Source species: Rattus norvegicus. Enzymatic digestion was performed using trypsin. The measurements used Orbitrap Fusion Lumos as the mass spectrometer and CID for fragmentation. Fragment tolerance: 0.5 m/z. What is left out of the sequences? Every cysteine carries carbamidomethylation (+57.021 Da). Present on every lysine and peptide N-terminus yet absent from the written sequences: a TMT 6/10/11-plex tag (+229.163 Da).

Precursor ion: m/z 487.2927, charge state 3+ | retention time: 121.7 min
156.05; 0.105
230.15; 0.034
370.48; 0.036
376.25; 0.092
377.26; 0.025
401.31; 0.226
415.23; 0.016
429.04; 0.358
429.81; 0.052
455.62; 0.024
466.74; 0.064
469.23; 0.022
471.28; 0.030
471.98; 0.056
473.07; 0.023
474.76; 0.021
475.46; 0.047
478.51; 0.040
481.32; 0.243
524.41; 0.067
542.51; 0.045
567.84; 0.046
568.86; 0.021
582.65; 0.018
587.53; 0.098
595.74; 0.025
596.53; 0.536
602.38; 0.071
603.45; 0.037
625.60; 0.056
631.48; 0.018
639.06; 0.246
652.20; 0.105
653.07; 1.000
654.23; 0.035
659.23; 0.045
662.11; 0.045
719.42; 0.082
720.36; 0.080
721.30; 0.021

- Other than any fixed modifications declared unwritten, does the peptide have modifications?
  Modifications to report: none.

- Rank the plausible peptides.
  KVDFVSGLH, probability 99%

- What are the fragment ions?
  m/z 653.07: b8++
m/z 596.53: b7++
m/z 481.32: p-H2O+++
m/z 401.31: b3++
m/z 156.05: y1
m/z 587.53: b1 or b7-H2O++
m/z 524.41: b5++
m/z 567.84: b6++
m/z 659.23: y6
m/z 474.76: b4++

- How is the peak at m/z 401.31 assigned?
  Ion: b3++. m/z: 401.31. Corresponds to the first 3 residues (KVD), charge 2+.

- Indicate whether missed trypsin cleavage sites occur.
  1 left uncut: after K1.

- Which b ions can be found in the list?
  b3, b4, b5, b6, b7 and b8.

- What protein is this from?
  Homogentisate 1,2-dioxygenase (Hgd, A6IR88), residues 109 to 117; number of other genes with the same peptide: 1.